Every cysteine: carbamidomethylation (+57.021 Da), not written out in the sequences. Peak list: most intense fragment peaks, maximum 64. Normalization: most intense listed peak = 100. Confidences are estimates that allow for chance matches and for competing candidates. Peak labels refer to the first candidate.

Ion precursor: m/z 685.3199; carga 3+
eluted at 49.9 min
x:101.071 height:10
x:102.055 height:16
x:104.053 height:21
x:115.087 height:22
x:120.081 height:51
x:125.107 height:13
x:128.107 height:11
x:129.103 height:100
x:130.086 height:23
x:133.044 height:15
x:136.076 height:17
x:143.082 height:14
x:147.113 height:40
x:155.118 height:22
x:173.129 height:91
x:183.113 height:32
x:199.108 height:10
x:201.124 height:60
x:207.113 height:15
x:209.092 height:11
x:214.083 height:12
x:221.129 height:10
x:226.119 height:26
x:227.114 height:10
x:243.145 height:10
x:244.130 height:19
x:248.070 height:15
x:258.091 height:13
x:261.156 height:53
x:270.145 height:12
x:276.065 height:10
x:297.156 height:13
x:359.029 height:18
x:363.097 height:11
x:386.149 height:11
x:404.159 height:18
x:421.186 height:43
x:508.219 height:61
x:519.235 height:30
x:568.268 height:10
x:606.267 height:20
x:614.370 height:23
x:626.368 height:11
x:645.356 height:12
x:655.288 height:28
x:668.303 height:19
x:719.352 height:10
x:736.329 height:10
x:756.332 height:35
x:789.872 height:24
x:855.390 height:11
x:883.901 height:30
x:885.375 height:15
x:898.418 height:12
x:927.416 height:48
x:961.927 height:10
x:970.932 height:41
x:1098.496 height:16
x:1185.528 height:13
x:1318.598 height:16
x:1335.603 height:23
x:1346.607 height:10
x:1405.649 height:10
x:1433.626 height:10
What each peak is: 102.06 [imm E], 104.05 [imm M], 120.08 [imm F], 129.10 [y1-H2O+], 130.09 [y1-NH3+], 133.04 [imm C(cam)], 147.11 [y1+], 173.13 [a2+], 183.11 [b2-H2O+], 201.12 [b2+], 243.15 [y2-H2O+], 244.13 [y2-NH3+], 248.07 [internal SC], 261.16 [y2+], 270.15 [b3-H2O+], 404.16 [y3-NH3+], 421.19 [y3+], 508.22 [y4+], 655.29 [y5+], 668.30 [y12++], 719.35 [b7+], 756.33 [y6+], 789.87 [y14++], 855.39 [y15++], 883.90 [y16++], 885.38 [y7+], 927.42 [y17++], 961.93 [y18-H2O++], 970.93 [y18++], 1335.60 [y12+]
What it could be:
#1 LSSGMSRPPANAETFSCNK [near certain, 99%]
From protein: Structural maintenance of chromosomes flexible hinge domain-containing protein 1 (Smchd1, Q6P5D8)
Protein positions: 1418-1436
Residues the ladder does not order: S6-R7, P8-A12

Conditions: Sample origin: Mus musculus. Recorded for this sample: fraction: SAX fraction pH 11. The protease here was trypsin. Method used for fragmentation: HCD.